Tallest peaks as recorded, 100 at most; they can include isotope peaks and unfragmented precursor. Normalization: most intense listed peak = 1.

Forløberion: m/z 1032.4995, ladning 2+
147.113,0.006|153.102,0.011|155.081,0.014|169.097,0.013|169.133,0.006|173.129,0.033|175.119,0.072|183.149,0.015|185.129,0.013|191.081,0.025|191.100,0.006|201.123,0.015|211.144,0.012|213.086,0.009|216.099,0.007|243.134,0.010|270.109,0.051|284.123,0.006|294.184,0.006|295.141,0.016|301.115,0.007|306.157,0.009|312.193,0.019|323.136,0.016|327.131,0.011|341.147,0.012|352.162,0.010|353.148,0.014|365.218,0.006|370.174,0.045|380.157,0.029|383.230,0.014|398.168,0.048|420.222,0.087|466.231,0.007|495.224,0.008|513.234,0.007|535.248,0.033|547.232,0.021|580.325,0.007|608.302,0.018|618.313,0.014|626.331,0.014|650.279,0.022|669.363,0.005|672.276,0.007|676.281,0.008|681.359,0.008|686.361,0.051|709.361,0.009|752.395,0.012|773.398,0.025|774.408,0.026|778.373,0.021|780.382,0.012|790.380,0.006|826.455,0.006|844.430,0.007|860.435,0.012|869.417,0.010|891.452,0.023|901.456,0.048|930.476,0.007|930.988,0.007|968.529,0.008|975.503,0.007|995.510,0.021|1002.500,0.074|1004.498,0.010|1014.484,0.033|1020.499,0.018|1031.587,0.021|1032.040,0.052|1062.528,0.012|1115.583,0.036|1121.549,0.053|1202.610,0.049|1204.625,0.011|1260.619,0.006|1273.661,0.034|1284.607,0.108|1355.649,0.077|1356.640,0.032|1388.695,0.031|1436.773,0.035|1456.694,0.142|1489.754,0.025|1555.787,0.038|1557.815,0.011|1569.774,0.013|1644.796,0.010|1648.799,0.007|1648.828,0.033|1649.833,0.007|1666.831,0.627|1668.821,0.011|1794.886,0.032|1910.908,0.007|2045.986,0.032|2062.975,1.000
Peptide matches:
- GPDGAPLTAYTELKDDGSTR, probability 0.99
Modifications: none; Precursor error: +1.8 ppm; Intensity explained: 46%; From protein: Formate dehydrogenase-O major subunit (fdoG, A0ABY3ZCY6); Protein positions: 729-748; Order not fixed by the main ion series: G1-P2, G17-T19
Ion assignments:
- y15, 1666.831
- y13, 1456.694
- y11, 1284.607
- y4, 420.222
- y12, 1355.649
- y1, 175.119
- y10, 1121.549
- b3, 270.109
- b5, 398.168
- a5, 370.174
- y15-H2O, 1648.828
- y5, 535.248
- y17, 1794.886
- b5-H2O, 380.157
- y8, 891.452
- y6, 650.279
- y7, 778.373
- PLT internal, 312.193
- y9, 1020.499
- b7, 608.302
- PL-CO internal, 183.149
- b2, 155.081
- APLT internal, 383.230
- y14, 1569.774
- AP internal, 169.097
- a9, 752.395
- b9, 780.382
- PL internal, 211.144
- y16-H2O++, 860.435
- PDGA internal, 341.147
- b4, 327.131
- b16, 1644.796
- EL internal, 243.134
- PD internal, 213.086
- b8, 709.361
- a8, 681.359
- b6, 495.224
- y15-H2O isotope, 1649.833
- PLT-H2O internal, 294.184

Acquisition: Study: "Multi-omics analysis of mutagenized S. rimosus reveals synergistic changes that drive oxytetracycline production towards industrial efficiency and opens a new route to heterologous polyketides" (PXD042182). Sample species: Streptomyces rimosus subsp. rimosus. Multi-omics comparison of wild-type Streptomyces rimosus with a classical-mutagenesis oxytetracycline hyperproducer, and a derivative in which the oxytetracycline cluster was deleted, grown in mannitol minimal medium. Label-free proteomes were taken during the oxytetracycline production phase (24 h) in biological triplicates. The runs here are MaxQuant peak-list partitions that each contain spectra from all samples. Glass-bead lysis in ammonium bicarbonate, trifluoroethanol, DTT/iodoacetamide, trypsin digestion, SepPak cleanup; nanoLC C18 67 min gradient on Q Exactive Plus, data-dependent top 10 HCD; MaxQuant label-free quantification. Recorded for this sample: material: cells. Digested with trypsin. Peaks come from MaxQuant's processed lists, in which most multiply charged fragments are given as 1+.